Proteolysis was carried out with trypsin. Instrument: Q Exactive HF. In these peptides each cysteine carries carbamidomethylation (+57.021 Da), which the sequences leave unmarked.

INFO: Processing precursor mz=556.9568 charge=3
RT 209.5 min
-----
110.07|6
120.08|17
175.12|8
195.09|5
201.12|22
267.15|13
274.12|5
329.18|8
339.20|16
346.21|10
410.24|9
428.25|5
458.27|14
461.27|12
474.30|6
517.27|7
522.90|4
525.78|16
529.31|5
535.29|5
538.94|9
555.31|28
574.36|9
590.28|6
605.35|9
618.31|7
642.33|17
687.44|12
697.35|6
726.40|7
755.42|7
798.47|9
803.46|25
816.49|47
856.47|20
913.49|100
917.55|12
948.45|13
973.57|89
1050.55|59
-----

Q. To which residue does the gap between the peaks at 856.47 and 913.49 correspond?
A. Gap of 57.02 observed, consistent with residue mass 57.02 for glycine (G).

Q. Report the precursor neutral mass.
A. The value is 1667.849 Da, the product of (m/z − 1.00728) and 3.

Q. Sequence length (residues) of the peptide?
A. 15 residues.

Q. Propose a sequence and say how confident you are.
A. DLGSFVHGTLSPPWR (high, 99%)

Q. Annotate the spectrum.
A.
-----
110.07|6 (imm(H))
120.08|17 (imm(F))
175.12|8 (y1)
195.09|5 (HG internal)
201.12|22 (a2)
267.15|13 (none)
274.12|5 (none)
329.18|8 (none)
339.20|16 (none)
346.21|10 (none)
410.24|9 (none)
428.25|5 (none)
458.27|14 (none)
461.27|12 (none)
474.30|6 (none)
517.27|7 (y9-NH3(2+))
522.90|4 (none)
525.78|16 (y9(2+))
529.31|5 (none)
535.29|5 (none)
538.94|9 (none)
555.31|28 (y4)
574.36|9 (none)
590.28|6 (none)
605.35|9 (none)
618.31|7 (none)
642.33|17 (y5)
687.44|12 (none)
697.35|6 (none)
726.40|7 (none)
755.42|7 (y6)
798.47|9 (none)
803.46|25 (none)
816.49|47 (none)
856.47|20 (y7)
913.49|100 (y8)
917.55|12 (none)
948.45|13 (none)
973.57|89 (none)
1050.55|59 (y9)
-----

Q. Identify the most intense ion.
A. The annotation at m/z 913.49 is y8, which stands for the last 8 residues (GTLSPPWR), charge 1+.

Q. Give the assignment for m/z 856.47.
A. mz=856.47; ion=y7; description=the last 7 residues (TLSPPWR), charge 1+

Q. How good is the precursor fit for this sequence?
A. The theoretical m/z is 556.9546, which gives an error of +3.9 ppm.

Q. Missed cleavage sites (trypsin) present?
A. No site was missed.